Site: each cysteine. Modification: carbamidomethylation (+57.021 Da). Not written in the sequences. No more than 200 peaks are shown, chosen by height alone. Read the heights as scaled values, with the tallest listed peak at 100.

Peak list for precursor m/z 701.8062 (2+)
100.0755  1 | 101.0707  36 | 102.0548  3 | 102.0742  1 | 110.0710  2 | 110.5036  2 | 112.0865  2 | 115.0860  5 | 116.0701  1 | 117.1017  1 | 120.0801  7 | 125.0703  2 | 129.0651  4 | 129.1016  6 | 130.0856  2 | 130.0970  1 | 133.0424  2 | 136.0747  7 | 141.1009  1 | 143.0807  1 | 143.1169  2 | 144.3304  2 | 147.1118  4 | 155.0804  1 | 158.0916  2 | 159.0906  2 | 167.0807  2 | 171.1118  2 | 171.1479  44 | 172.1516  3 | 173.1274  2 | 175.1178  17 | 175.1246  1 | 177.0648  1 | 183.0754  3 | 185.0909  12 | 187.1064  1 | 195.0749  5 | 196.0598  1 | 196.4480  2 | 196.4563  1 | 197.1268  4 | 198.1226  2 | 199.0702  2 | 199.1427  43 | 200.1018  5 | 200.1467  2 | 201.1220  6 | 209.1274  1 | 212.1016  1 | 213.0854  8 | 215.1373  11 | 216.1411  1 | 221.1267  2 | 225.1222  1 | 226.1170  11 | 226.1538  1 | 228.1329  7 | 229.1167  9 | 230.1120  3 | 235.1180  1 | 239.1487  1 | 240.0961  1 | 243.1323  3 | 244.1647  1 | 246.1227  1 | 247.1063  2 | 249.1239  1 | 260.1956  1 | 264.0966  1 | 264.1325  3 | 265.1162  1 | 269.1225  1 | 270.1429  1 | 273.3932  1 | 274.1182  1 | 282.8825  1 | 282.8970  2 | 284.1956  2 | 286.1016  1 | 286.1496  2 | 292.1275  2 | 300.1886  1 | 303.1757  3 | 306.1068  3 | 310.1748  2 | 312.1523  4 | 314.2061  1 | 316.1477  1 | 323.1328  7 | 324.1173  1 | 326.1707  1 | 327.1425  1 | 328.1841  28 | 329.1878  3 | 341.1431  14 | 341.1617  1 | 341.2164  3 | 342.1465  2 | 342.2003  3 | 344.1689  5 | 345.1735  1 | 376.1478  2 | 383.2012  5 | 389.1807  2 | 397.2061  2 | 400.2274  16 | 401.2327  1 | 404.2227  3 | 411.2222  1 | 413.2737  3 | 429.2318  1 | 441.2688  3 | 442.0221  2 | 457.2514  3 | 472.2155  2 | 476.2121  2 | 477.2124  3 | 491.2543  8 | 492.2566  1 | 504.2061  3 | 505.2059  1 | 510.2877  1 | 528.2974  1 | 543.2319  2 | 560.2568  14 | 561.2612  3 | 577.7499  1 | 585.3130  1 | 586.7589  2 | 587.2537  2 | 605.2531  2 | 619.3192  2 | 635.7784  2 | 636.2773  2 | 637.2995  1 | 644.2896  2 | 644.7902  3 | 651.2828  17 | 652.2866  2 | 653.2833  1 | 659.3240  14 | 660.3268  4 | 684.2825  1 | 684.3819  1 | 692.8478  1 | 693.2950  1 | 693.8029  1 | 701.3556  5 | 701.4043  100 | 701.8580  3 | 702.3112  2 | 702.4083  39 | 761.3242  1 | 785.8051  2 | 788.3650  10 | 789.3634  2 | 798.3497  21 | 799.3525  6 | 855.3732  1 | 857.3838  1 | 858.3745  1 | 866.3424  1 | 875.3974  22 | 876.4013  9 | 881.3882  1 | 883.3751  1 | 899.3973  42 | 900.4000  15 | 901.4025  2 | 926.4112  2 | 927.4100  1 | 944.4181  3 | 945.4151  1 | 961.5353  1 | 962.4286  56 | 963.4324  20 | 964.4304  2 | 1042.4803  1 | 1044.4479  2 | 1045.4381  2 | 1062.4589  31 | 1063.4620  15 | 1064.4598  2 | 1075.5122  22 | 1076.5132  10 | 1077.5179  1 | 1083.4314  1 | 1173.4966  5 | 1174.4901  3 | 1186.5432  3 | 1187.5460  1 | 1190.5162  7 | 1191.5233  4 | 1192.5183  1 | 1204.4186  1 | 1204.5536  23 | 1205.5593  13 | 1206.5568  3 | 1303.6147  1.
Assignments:
y1 +R	175.1178
y2 +Q	303.1757
y3 +T	404.2227
y4 +S	491.2543
y5 +C	651.2828
y6 +F	798.3497
y7 +T	899.3973
y8 +Y	1062.4589
y9 +Q	1190.5162
y10^2+ +P	644.2896
b2 +DP	213.0854
b3 +Q	341.1431
b4 +Y	504.2061
b5 +T	605.2531
y1-17	158.0916
y2-17	286.1496
y7-18	881.3882
y8-18	1044.4479
y8-17	1045.4381
y9-17	1173.4966
y9-18^2+	586.7589
y9-17^2+	587.2537
y10-17^2+	635.7784
b2-18	195.0749
b3-18	323.1328
b3-17	324.1173
a2	185.0909
a4	476.2121
prec-17^2+	693.2950
int(PQY)	389.1807
immonium Q	101.0707
immonium R-17	112.0865
immonium F	120.0801
immonium C(cam)	133.0424
immonium Y	136.0747
immonium Q 13C	102.0742
b3 13C	342.1465
y4 13C	492.2566
b4 13C	505.2059
y10-17^2+ 13C	636.2773
y10^2+ 13C	644.7902
y5 13C	652.2866
prec-17^2+ 13C	693.8029
y6 13C	799.3525
y7 13C	900.4000
y7 13C2	901.4025
y8 13C	1063.4620
y8 13C2	1064.4598
y9-17 13C	1174.4901
y9 13C	1191.5233
y9 13C2	1192.5183
Candidate: DPQYTFCSTQR
Confidence: very strong, 99%
Lower-ranked matches: none
Modifications: only the fixed ones; Elemental formula: C59H87N17O21S; Calculated monoisotopic mass: 1401.5983 Da; Error: -0.3 ppm; Intensity explained: 31%; Backbone bonds with an ion: 10 of 10; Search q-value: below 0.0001; Protein: Nuclear protein localization protein 4 homolog (NPLOC4, A0A671XHQ0); Neutral mass: 1401.598 Da; Order taken from the database: none
Likely also present: VVEISSEVCPQR (2+, m/z 701.85): b2 199.1427, b3 328.1841, y3 400.2274, b4 441.2688, b5 528.2974, y4 560.2568, y5 659.3240, y6 788.3650, y7 875.3974, y8 962.4286, y9 1075.5122, y10 1204.5536, y11 1303.6147

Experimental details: Organism: Sparus aurata. Experimental condition: material: skin mucus; treatment: repeated net-handling. Protein digestion was performed with trypsin. Acquisition was done on Q Exactive.